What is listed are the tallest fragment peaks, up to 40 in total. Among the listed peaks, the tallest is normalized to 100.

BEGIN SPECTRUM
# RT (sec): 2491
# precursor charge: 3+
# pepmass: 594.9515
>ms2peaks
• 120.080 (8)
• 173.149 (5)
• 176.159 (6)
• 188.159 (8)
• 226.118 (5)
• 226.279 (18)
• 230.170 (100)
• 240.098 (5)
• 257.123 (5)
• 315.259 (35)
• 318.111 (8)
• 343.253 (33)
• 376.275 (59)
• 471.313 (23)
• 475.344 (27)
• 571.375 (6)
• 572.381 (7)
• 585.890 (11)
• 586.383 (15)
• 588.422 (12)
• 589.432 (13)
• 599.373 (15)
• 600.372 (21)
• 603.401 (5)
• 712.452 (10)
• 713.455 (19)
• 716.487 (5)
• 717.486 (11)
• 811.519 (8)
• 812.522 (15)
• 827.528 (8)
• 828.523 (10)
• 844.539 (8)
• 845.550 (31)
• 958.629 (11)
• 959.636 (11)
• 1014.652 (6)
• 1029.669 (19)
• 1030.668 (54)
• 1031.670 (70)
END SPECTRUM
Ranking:
- [+42.0106]-AGM[+15.9949]VDFQDEEQVK[+229.1629]: fairly high
Elemental formula: C73[13C]4H120N17[15N]O28S | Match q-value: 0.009 | Species: Homo sapiens
Ion assignments:
ion	m/z
y1	376.28
y2	475.34
y3	603.40
b3	318.11
y3-NH3	586.38
imm(F)	120.08
whole tag	230.17

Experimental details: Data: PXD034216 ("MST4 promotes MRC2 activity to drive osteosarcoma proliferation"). In terms of species, the sample is from Homo sapiens. Recorded for this sample: strain: SaOS-2; material: osteosarcoma cells; tmt mix: MST4 overexpression and empty vector control, three replicates each. Peptides were produced with trypsin as the protease. Acquisition details: instrument Orbitrap Fusion, fragmentation HCD.